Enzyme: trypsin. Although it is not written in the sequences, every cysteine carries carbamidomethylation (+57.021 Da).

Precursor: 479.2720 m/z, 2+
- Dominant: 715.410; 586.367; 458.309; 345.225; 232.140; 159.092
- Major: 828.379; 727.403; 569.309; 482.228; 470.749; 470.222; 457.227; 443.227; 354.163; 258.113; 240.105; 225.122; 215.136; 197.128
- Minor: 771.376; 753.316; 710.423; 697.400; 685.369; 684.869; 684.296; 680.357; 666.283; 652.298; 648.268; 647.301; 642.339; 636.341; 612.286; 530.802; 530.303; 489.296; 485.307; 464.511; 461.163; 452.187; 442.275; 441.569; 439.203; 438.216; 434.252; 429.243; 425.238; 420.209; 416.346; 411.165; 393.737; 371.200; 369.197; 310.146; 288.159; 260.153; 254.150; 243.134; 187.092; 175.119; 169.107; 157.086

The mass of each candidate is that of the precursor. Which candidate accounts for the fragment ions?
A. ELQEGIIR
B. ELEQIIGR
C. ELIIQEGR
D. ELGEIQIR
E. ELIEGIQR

B, i.e. ELEQIIGR. Matched b and y ions stand at 5 for A, 7 for B, 4 for C, 3 for D and 3 for E.

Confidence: high, 99%
Marked peaks: {"175.119": "y1", "215.136": "a2", "225.122": "b2-18", "232.140": "y2", "243.134": "b2", "345.225": "y3", "354.163": "b3-18", "458.309": "y4", "482.228": "b4-18", "586.367": "y5", "697.400": "y6-18", "715.410": "y6"}